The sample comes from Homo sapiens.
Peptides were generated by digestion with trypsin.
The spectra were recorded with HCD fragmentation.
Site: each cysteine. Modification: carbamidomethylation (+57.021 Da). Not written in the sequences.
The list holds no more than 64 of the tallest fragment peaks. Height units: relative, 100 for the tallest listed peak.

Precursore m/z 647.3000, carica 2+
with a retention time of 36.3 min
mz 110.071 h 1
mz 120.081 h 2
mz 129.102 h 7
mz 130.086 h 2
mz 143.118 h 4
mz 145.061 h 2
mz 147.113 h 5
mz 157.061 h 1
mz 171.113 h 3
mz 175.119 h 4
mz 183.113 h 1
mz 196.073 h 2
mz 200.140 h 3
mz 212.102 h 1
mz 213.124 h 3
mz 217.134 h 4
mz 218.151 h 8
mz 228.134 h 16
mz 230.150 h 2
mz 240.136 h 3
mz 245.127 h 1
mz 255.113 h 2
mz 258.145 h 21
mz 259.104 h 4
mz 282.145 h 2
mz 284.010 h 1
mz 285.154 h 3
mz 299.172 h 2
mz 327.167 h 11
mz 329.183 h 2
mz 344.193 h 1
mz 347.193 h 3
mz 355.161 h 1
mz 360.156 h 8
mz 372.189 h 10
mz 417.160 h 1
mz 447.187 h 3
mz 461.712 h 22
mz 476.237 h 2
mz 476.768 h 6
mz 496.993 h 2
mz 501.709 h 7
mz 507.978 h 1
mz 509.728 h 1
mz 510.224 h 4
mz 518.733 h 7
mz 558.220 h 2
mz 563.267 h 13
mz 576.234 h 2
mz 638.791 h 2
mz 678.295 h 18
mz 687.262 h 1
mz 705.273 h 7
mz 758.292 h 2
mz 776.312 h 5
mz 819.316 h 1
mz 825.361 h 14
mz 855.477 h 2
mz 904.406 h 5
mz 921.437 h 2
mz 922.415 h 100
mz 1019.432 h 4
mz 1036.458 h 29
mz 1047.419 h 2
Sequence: SGINPFDSQ[+0.9840]EAK
P(correct): 0.99
Mods: deamidation on Q9 | Elemental formula: C55H84N14O22 | Matched intensity: 84% | Protein match: COP9 signalosome complex subunit 2 (COPS2, P61201) | Taxon: Homo sapiens | Neutral mass: 1292.585 Da | Order not fixed by the main ion series: S1-G2
Peak annotations:
m/z 147.113: y1
m/z 218.151: y2
m/z 347.193: y3
m/z 476.237: y4
m/z 563.267: y5
m/z 678.295: y6
m/z 825.361: y7
m/z 922.415: y8
m/z 461.712: y8(2+)
m/z 1036.458: y9
m/z 518.733: y9(2+)
m/z 145.061: b2
m/z 258.145: b3
m/z 372.189: b4
m/z 129.102: y1-H2O
m/z 130.086: y1-NH3
m/z 200.140: y2-H2O
m/z 329.183: y3-H2O
m/z 904.406: y8-H2O
m/z 1019.432: y9-NH3
m/z 509.728: y9-H2O(2+)
m/z 510.224: y9-NH3(2+)
m/z 240.136: b3-H2O
m/z 355.161: b4-NH3
m/z 230.150: a3
m/z 344.193: a4
m/z 638.791: precursor-NH3(2+)
m/z 143.118: internal-GI-CO
m/z 171.113: internal-GI
m/z 212.102: internal-NP
m/z 217.134: internal-PF-CO
m/z 228.134: internal-IN
m/z 245.127: internal-PF
m/z 285.154: internal-GIN
m/z 360.156: internal-PFD
m/z 417.160: internal-SQ[+0.9840]EA
m/z 447.187: internal-PFDS
m/z 576.234: internal-PFDSQ[+0.9840]
m/z 705.273: internal-PFDSQ[+0.9840]E
m/z 120.081: Imm-F